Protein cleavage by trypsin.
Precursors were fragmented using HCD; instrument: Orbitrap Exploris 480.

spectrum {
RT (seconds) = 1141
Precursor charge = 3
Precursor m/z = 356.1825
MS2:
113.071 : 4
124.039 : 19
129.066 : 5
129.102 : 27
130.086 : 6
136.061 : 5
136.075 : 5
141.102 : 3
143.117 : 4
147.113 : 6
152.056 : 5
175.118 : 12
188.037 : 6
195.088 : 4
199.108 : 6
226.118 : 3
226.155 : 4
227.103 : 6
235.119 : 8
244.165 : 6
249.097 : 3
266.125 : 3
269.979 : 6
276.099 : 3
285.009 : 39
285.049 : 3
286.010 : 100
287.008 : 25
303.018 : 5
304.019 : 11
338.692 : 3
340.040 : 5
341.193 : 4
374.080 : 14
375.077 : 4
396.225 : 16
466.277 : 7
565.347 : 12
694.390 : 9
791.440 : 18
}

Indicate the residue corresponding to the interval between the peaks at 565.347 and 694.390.
The gap amounts to 129.043; the matching residue is glutamate (E) at residue mass 129.043.

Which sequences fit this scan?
{"AGM(ox)PEVYKR": 0.99}

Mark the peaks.
mz,ion
129.066,b2
136.075,immonium Y
175.118,y1
276.099,b3
338.692,y5-H2O++
396.225,y6++
466.277,y3
565.347,y4
694.390,y5
791.440,y6

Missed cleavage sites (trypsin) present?
1 in total, after K8.

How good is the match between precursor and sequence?
Against the calculated m/z of 356.1832, the error is -1.9 ppm.

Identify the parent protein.
EF-hand domain-containing protein (Rmet_3579, Q1LHC5), residues 77 to 85.